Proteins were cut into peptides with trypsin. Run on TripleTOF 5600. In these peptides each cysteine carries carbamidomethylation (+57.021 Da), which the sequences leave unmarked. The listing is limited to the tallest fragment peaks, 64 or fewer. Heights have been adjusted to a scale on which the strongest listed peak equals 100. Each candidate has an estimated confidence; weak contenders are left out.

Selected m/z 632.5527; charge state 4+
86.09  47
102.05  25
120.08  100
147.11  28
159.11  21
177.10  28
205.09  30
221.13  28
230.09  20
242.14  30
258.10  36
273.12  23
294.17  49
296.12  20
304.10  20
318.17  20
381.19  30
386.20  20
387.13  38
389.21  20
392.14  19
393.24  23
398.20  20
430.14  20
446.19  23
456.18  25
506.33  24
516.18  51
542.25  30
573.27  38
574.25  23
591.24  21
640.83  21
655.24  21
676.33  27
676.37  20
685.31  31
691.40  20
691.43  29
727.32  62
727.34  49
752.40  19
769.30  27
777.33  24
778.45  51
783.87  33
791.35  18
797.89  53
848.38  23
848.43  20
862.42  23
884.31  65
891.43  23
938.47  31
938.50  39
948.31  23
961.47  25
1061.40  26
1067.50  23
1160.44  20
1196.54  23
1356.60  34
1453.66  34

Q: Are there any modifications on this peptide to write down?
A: The answer is no.

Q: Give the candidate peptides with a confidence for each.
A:
#1 VADGMVFGALLPCEECSGQLVFK - almost certain

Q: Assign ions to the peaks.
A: 86.09 is imm L/I; 120.08 is imm F; 147.11 is y1; 273.12 is SGQ internal; 294.17 is y2; 304.10 is DGM internal; 387.13 is PCE internal; 393.24 is y3; 456.18 is b5-H2O; 506.33 is y4; 516.18 is PCEE internal; 573.27 is b6; 691.40 is y6; 727.32 is y12++; 778.45 is y7; 783.87 is y13++; 848.38 is b9; 938.47 is y8; 961.47 is b10; 1067.50 is y9; 1196.54 is y10; 1356.60 is y11; 1453.66 is y12